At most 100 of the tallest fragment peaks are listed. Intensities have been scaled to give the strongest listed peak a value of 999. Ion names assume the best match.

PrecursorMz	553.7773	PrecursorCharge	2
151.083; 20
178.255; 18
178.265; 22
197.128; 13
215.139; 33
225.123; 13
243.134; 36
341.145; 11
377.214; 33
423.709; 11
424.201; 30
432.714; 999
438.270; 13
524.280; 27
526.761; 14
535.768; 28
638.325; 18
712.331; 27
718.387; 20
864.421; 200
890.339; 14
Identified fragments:
215.139: a2
225.123: b2-H2O
243.134: b2
341.145: int PEN
377.214: y3
423.709: y7-H2O++
424.201: y7-NH3++
432.714: y7++
524.280: y4
638.325: y5
712.331: b6-H2O
864.421: y7
Likeliest peptide: EIPENFTTR
Posterior probability: 0.99
Other possibilities: -
Monoisotopic mass: 1105.5404 Da
Error: -0.3 ppm
Organism: Homo sapiens
Order not shown by the fragments: E1-I2, P3-E4, T7-R9

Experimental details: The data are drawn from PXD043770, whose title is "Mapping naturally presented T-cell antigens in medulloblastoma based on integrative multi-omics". Sample organism: Homo sapiens. Recorded for this sample: material: brain tumor tissue; clinical group: medulloblastoma; extract: HLA class I immunoprecipitation (W6/32). The peptides under study were measured in the absence of a protease digestion step. Measured on Orbitrap Fusion Lumos (CID).